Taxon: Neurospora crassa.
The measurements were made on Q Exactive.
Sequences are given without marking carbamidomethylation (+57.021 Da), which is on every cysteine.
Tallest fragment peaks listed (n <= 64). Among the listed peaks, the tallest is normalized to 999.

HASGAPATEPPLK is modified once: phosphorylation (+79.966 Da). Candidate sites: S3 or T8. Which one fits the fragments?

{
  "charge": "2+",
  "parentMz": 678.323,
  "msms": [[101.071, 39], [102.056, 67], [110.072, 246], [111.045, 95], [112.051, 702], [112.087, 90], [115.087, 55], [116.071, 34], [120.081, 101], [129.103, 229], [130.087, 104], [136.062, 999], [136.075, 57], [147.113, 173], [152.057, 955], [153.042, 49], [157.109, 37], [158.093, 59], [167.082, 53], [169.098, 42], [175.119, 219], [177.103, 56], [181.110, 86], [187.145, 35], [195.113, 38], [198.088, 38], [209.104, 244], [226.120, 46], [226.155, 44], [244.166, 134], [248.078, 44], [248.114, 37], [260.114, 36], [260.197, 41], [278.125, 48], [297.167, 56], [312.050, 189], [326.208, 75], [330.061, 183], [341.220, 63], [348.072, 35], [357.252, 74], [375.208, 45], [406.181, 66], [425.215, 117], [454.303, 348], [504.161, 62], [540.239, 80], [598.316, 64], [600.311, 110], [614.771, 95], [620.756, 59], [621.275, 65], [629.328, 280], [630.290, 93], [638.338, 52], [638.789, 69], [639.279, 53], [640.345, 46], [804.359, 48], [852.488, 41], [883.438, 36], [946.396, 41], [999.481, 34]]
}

Assigned site S3: HAS[Phospho]GAPATEPPLK. b5 at 504.161 and y8 at 852.488 will fit S3 but will not fit T8.

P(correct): 0.99
Assignments:
y1: 147.113
y2: 260.197
y3: 357.252
y4: 454.303
y8: 852.488
b2: 209.104
b5: 504.161
y1-H2O: 129.103
y1-NH3: 130.087
b3-H3PO4: 278.125
b5-H3PO4: 406.181
b9-H3PO4: 804.359
a2: 181.110
p-H3PO4++: 629.328
GAP internal: 226.120
immonium E: 102.056
immonium H: 110.072